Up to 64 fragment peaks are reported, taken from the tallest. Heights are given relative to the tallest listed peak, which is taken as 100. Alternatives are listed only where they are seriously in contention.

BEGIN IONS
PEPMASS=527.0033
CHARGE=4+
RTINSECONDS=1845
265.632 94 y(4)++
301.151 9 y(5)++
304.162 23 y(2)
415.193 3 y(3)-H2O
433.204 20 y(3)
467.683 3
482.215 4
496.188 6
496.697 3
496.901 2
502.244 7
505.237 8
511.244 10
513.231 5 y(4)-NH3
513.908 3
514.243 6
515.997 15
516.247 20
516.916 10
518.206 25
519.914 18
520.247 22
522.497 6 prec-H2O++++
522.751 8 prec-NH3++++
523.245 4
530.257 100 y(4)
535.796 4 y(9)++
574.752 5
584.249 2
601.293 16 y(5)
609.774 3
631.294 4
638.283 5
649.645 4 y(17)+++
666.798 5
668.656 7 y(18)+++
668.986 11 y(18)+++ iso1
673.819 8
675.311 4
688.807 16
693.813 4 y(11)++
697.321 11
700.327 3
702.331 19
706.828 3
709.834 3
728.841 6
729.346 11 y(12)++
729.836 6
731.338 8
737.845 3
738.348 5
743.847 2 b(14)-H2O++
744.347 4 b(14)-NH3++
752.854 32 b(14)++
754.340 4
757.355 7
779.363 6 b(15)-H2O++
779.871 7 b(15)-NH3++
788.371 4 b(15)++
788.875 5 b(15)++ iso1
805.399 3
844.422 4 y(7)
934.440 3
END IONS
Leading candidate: TGGATFLAYDLIDKAPEER and a potassium ion in place of a proton (+37.956 Da), position not fixed by the fragments
Reliability: 90%
Neutral mass: 2103.984 Da

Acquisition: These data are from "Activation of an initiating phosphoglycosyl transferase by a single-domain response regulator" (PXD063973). The material is from Myxococcus xanthus DK 1622. Sample details: strain: DK1622 background; material: cells. Protease used: trypsin. The measurements used Orbitrap Exploris 480 as the mass spectrometer and HCD for fragmentation.